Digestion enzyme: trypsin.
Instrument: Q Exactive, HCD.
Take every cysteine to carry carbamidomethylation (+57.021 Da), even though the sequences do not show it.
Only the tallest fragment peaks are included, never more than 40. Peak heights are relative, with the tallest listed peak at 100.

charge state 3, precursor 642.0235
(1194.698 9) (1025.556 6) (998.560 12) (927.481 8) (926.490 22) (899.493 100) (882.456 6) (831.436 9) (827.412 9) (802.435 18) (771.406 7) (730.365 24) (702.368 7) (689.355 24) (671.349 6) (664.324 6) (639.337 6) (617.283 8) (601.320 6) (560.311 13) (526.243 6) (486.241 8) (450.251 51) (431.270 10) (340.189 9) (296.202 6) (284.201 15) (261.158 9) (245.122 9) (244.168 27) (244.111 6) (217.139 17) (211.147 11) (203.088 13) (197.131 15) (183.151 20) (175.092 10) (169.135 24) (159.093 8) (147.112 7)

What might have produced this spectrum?
LMLGWEPVVPLEEGLNK (high)

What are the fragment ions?
147.11  y_1
159.09  imm. W
169.14  PV-CO internal
183.15  PL-CO internal
197.13  PV internal
211.15  PL internal
217.14  a_2
244.11  GW internal
261.16  y_2
296.20  PVV internal
340.19  PLE internal
431.27  y_4
450.25  y_8²⁺
486.24  LGWE internal
560.31  y_5
601.32  b_5
639.34  PLEEGL internal
671.35  y_6-H2O
689.36  y_6
702.37  a_6
730.37  b_6
802.44  y_7
827.41  b_7
882.46  y_8-NH3
899.49  y_8
926.49  b_8
998.56  y_9
1025.56  b_9
1194.70  y_11

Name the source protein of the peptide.
UDP-glucuronic acid decarboxylase 1 (UXS1, Q8NBZ7), residues 370 to 386.

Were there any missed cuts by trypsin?
Missed sites: 0.

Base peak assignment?
m/z 899.493 corresponds to y_8, i.e. the last 8 residues (PLEEGLNK), charge 1+.